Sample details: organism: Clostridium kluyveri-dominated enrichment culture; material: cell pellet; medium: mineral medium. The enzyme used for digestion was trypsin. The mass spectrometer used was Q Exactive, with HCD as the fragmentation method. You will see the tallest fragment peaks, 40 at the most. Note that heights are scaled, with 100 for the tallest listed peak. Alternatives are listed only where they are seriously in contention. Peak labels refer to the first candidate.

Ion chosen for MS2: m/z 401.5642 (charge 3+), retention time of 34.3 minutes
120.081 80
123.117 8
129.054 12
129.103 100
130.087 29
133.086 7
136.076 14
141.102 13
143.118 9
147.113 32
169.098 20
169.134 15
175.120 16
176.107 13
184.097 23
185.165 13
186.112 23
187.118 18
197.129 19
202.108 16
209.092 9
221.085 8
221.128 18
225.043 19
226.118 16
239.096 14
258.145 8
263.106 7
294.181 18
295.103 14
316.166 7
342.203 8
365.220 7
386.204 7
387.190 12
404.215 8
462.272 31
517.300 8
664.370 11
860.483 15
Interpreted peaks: 147.113: y1, 404.215: y3, 517.300: y4, 664.370: y5, 860.483: y7, 129.103: y1-H2O, 130.087: y1-NH3, 258.145: y2-H2O, 386.204: y3-H2O, 387.190: y3-NH3, 120.081: imm F
Top hit: VDKPVFIQEK
Confidence in the match: very high
PTMs: none
Theoretical neutral mass: 1201.6707 Da
Error: +0.1 ppm
Share of listed intensity explained: 43%
Bonds covered: 5 of 9
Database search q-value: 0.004
Precursor neutral mass: 1201.671 Da